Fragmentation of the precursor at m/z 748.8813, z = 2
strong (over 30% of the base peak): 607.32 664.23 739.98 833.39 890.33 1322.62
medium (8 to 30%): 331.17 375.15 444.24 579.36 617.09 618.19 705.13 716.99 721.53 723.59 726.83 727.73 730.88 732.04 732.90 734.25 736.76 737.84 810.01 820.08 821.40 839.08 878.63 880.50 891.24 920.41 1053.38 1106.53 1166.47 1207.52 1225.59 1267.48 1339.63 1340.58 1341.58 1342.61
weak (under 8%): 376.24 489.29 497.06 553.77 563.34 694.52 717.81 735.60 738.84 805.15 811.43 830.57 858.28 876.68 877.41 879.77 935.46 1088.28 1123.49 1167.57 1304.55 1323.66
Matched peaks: y5 (664.23), y7 +PE (890.33), y8 +Y (1053.38), y9 +L (1166.47), b1 +[TMT6plex]-T (331.17), b2 +L (444.24), b3 +Y (607.32), b5 +PE (833.39), b6 +S (920.41), b7 +W (1106.53), b8 +T (1207.52), b9 +D (1322.62), b9-H2O (1304.55), a3 (579.36), precursor-H2O++ (739.98), y7 M+1 (891.24), y9 M+1 (1167.57), b9 M+1 (1323.66)
Assignment: [TMT6plex]-TLYPESWTDR 99%
Formula: C65[13C]4H102N15[15N]O21 | Share of listed intensity explained: 49% | Bonds covered: 8 of 9 | Protein: Netrin-4 (NTN4, Q9HB63) | Species: Homo sapiens | Neutral mass: 1495.748 Da | Order taken from the database: P4-E5

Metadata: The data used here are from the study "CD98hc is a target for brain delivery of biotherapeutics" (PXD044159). Sample species: Homo sapiens. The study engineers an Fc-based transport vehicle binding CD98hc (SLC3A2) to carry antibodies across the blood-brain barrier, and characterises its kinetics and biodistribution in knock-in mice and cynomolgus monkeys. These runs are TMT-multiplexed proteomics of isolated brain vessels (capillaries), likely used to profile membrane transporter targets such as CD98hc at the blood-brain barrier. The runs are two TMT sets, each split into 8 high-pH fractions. Protease used: trypsin. Instrument: Orbitrap Fusion, CID. Fragment masses are of low resolution, good to about 0.5 m/z.